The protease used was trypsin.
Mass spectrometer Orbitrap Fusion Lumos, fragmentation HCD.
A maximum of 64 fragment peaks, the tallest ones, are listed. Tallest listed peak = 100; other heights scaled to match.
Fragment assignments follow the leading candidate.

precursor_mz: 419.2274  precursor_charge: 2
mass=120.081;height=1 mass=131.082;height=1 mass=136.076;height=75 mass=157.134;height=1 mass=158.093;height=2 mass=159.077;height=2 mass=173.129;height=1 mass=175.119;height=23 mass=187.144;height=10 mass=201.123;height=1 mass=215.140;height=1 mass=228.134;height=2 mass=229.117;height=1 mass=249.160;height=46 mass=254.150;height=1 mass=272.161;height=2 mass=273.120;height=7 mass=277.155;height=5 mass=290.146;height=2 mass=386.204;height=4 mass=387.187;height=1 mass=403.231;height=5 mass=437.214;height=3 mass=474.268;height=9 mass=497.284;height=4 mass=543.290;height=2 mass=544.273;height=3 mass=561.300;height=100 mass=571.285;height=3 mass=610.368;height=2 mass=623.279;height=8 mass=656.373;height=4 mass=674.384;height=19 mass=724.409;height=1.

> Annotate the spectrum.
561.300 y5, 136.076 immonium Y, 249.160 a2, 175.119 y1, 674.384 y6, 474.268 y4, 273.120 y2-NH3, 277.155 b2, 403.231 y3, 386.204 y3-NH3, 656.373 y6-H2O, 544.273 y5-NH3, 543.290 y5-H2O, 290.146 y2, 158.093 y1-NH3, 159.077 internal SA, 272.161 internal LSA, 387.187 internal SALD, 229.117 internal LD, 131.082 internal SA-CO, 254.150 internal LSA-H2O, 201.123 internal LS, 173.129 internal LS-CO

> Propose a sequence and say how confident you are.
YLSALDR
Probability: 0.99

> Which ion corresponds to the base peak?
m/z 561.300 corresponds to y5, i.e. the last 5 residues (SALDR), charge 1+.

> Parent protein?
Leucine--tRNA ligase (leuS, Q2RKZ1), residues 290 to 296 (not unique: other genes encoding it, 1).